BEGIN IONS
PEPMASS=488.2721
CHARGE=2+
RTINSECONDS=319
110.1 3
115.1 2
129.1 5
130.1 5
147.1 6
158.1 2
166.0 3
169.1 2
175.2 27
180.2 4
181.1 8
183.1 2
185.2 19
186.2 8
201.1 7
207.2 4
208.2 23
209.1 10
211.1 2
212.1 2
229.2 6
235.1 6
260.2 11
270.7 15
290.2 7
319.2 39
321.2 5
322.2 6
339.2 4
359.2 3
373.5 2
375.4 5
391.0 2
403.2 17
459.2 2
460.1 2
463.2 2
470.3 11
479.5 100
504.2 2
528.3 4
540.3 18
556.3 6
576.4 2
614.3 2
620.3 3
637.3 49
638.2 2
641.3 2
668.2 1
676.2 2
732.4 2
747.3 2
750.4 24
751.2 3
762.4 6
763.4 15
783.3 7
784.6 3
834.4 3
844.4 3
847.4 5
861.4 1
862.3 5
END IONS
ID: QPLPHIDR (confidence 99%)
Mods: none
Molecular formula: C43H70N14O12
Calculated monoisotopic mass: 974.5298 Da
Precursor mass error: -0.1 ppm
Backbone bonds with an ion: 7 of 7
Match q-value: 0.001
Precursor neutral mass: 974.530 Da
Residues whose order the peaks leave open: none
Peak annotations: immonium H 110.1; y(1) 175.2; b(2)-H2O 208.2; y(4)++ 270.7; y(2) 290.2; y(5)++ 319.2; b(3)-H2O 321.2; b(3)-NH3 322.2; b(3) 339.2; y(3) 403.2; p-H2O++ 479.5; y(4) 540.3; b(5)-NH3 556.3; y(5)-NH3 620.3; y(5) 637.3; y(5) 13C 638.2; y(6)-H2O 732.4; y(6) 750.4; y(6) 13C 751.2; y(7) 847.4

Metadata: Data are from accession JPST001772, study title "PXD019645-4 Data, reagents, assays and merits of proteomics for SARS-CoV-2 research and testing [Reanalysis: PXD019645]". The digest was prepared with trypsin. Measured on Orbitrap Fusion Lumos. Fragment masses are of low resolution, good to about 0.5 m/z.